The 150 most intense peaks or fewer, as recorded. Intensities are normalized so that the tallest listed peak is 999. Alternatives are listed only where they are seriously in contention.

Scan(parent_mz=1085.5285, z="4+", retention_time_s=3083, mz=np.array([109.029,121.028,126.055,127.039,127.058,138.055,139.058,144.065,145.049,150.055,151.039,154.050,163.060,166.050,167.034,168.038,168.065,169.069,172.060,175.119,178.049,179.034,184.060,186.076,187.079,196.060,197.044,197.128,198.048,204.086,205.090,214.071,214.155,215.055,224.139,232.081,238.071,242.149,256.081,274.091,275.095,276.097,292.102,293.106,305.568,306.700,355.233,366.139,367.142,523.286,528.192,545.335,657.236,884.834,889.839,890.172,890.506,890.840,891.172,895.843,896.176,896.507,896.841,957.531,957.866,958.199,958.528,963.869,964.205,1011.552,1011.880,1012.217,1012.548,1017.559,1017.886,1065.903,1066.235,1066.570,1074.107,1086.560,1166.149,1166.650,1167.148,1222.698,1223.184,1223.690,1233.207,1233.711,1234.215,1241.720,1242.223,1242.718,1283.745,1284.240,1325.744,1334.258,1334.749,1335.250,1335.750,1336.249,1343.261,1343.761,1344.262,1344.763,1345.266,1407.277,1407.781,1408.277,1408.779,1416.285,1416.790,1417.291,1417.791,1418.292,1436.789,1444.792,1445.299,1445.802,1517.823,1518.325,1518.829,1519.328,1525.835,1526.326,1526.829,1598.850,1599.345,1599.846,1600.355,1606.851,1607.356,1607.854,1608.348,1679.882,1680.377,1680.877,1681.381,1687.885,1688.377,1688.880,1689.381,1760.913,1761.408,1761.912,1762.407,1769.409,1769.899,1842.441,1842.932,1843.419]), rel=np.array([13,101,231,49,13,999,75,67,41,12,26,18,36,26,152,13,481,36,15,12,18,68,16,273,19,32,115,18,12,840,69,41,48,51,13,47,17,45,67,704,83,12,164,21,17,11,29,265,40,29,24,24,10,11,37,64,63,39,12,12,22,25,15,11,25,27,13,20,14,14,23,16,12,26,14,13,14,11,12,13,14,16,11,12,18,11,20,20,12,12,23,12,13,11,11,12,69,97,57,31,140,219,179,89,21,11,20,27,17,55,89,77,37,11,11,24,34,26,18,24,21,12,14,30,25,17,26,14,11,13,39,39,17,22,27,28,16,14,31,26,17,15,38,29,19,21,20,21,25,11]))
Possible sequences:
#1 QLINALQIN(HexNAc3Hex5Fuc1NeuAc1)NTAVGHALVLPARR | 0.90
Chemical formula: C180H304N40O82
Calculated mass: 4338.0848 Da
Precursor error: +0.0 ppm
Matched intensity: 69%
Bonds covered: 5 of 22
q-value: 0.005
Protein's organism: Mus musculus
Residues the ladder does not order: Q1-L2, N4-V13, G14-V18, L19-R22
Marked peaks: 138.055 -> oxonium HexNAc fragment, 139.058 -> oxonium HexNAc fragment 13C, 144.065 -> oxonium HexNAc fragment, 168.065 -> oxonium HexNAc-2H2O, 169.069 -> oxonium HexNAc-2H2O 13C, 175.119 -> y1, 186.076 -> oxonium HexNAc-H2O, 187.079 -> oxonium HexNAc-H2O 13C, 204.086 -> oxonium HexNAc, 205.090 -> oxonium HexNAc 13C, 214.155 -> a2, 224.139 -> b2-H2O, 242.149 -> b2, 274.091 -> oxonium NeuAc-H2O, 275.095 -> oxonium NeuAc-H2O 13C, 276.097 -> oxonium NeuAc-H2O 13C2, 292.102 -> oxonium NeuAc, 293.106 -> oxonium NeuAc 13C, 306.700 -> y5++, 355.233 -> b3, 366.139 -> oxonium HexHexNAc, 367.142 -> oxonium HexHexNAc 13C, 523.286 -> b5-NH3, 528.192 -> oxonium Hex2HexNAc, 545.335 -> y10++, 657.236 -> oxonium HexHexNAcNeuAc, 895.843 -> Y1+++, 896.176 -> Y1+++ 13C, 896.507 -> Y1+++ 13C2, 896.841 -> Y1+++ 13C3, 1017.559 -> Y3+++, 1017.886 -> Y3+++ 13C, 1241.720 -> Y0++, 1242.223 -> Y0++ 13C, 1242.718 -> Y0++ 13C2, 1343.261 -> Y1++, 1343.761 -> Y1++ 13C, 1344.262 -> Y1++ 13C2, 1344.763 -> Y1++ 13C3, 1416.285 -> Y1+Fuc++, 1416.790 -> Y1+Fuc++ 13C, 1417.291 -> Y1+Fuc++ 13C2, 1417.791 -> Y1+Fuc++ 13C3, 1444.792 -> Y2++, 1445.299 -> Y2++ 13C, 1445.802 -> Y2++ 13C2, 1517.823 -> Y2+Fuc++, 1518.325 -> Y2+Fuc++ 13C, 1518.829 -> Y2+Fuc++ 13C2, 1519.328 -> Y2+Fuc++ 13C3, 1525.835 -> Y3++, 1526.326 -> Y3++ 13C, 1526.829 -> Y3++ 13C2, 1606.851 -> Y4++, 1607.356 -> Y4++ 13C, 1607.854 -> Y4++ 13C2, 1608.348 -> Y4++ 13C3, 1687.885 -> Y5++, 1688.377 -> Y5++ 13C, 1688.880 -> Y5++ 13C2, 1689.381 -> Y5++ 13C3

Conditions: Species of origin: Mus musculus. Digestion enzyme: trypsin. Acquired with HCD fragmentation.